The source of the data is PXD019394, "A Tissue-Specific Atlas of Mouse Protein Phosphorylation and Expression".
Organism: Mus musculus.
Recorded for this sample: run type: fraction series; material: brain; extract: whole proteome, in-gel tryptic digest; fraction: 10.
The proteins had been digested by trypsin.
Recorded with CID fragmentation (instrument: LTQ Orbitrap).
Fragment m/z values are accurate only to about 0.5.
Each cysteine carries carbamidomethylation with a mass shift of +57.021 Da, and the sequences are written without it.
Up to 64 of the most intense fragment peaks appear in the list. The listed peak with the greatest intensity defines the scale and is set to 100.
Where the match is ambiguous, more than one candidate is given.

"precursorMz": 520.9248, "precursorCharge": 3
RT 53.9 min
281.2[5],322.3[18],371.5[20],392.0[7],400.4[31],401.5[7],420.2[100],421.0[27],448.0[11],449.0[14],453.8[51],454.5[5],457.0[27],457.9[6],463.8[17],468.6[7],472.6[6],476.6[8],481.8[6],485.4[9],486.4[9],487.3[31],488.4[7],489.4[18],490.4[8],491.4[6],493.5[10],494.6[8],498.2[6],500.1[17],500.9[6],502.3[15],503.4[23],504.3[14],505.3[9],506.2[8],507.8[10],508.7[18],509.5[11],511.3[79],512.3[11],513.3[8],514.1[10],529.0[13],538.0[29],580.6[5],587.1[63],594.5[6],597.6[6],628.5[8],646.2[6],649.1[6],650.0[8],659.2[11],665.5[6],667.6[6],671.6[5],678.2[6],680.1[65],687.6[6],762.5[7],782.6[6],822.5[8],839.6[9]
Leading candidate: DSWEMLGVRPGASR [99%]
Error: +0.7 ppm
Intensity explained: 34%
Bonds covered: 6 of 13
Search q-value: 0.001
Stretches of unproven order: D1-S2, E4-M5, G7-V8, P10-R14
Peak labels:
y6²⁺ 322.3
y8²⁺ 400.4
y12³⁺ 453.8
y9²⁺ 457.0
y5 487.3
y5 isotope 488.4
b9-H2O²⁺ 529.0
b9²⁺ 538.0
y11²⁺ 587.1
b5 649.1
y12²⁺ 680.1